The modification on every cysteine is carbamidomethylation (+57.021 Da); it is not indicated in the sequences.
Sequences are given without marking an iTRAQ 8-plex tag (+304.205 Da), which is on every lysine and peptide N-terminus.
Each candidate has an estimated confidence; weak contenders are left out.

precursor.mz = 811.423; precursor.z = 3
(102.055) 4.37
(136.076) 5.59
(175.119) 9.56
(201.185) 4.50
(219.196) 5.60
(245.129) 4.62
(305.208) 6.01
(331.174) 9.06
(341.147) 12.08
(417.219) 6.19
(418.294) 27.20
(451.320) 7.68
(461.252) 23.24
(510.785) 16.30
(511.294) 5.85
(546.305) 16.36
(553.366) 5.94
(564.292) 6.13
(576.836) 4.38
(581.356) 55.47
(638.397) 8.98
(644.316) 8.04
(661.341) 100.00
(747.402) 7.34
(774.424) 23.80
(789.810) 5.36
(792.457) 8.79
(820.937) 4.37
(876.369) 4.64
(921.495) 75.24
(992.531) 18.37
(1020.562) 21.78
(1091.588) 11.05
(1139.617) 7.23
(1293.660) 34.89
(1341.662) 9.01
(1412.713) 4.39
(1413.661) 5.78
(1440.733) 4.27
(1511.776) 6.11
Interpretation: LYPNEVASDFAFLPFGGGAR
Certainty: 0.99
Also possible: none found
Chemical formula: C107[13C]7H166N27[15N]O31; Calculated monoisotopic mass: 2431.2479 Da; Matched intensity: 83%; Bond coverage: 14 of 19; Protein match: Carotenoid hydroxylase CYP97B2 (CYP97B2, A0A3S7L8P2); Protein's organism: Phaeodactylum tricornutum; Measured neutral mass: 2431.247 Da; Order not shown by the fragments: P3-N4, S8-D9, G16-A19
Fragment assignments: y(1) at 175.119; y(5) at 417.219; y(6) at 564.292; y(7) at 661.341; y(7)²⁺ at 331.174; y(8) at 774.424; y(9)²⁺ at 461.252; y(10) at 992.531; y(11) at 1139.617; y(13) at 1341.662; y(14) at 1412.713; b(1) at 418.294; b(2) at 581.356; b(4) at 792.457; b(5) at 921.495; b(6) at 1020.562; b(7) at 1091.588; b(9) at 1293.660; b(10) at 1440.733; b(11) at 1511.776; y(7)-NH3 at 644.316; a(2) at 553.366; int PF at 245.129; int PNE at 341.147; Imm-E at 102.055; Imm-Y at 136.076

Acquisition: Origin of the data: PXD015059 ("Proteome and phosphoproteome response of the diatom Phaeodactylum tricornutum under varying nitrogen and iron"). Organism(s): Phaeodactylum tricornutum. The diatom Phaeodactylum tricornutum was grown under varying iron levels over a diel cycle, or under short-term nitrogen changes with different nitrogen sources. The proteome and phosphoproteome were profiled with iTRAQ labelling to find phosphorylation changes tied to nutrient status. Cleavage enzyme: trypsin. The spectra were recorded on LTQ Orbitrap Velos.